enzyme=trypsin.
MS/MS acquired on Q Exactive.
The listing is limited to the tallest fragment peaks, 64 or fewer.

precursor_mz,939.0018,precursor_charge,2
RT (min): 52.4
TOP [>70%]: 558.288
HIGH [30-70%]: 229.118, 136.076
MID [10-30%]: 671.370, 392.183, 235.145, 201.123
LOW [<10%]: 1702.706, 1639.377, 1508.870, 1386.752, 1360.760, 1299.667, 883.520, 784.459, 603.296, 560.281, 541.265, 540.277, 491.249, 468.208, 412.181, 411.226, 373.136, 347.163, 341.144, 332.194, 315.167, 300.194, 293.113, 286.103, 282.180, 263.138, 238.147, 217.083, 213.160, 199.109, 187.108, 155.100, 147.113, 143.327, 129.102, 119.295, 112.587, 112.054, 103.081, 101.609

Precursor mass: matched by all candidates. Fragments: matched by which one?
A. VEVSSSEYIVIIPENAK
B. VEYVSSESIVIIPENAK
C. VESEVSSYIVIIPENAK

B, i.e. VEYVSSESIVIIPENAK.

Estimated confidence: confident
Fragment matches: 129.102 [y1-H2O+] | 136.076 [Imm-Y] | 147.113 [y1+] | 187.108 [internal VS] | 201.123 [a2+] | 213.160 [internal IV] | 217.083 [internal SE] | 229.118 [b2+] | 235.145 [internal YV-CO] | 263.138 [internal YV] | 282.180 [internal SIV-H2O] | 293.113 [internal EY] | 300.194 [internal SIV] | 315.167 [y3-NH3+] | 332.194 [y3+] | 341.144 [internal PEN] | 392.183 [b3+] | 412.181 [internal PENA] | 491.249 [b4+] | 540.277 [y5-H2O+] | 541.265 [y5-NH3+] | 558.288 [y5+] | 560.281 [b5-H2O+] | 671.370 [y6+] | 784.459 [y7+] | 883.520 [y8+] | 1386.752 [y13+]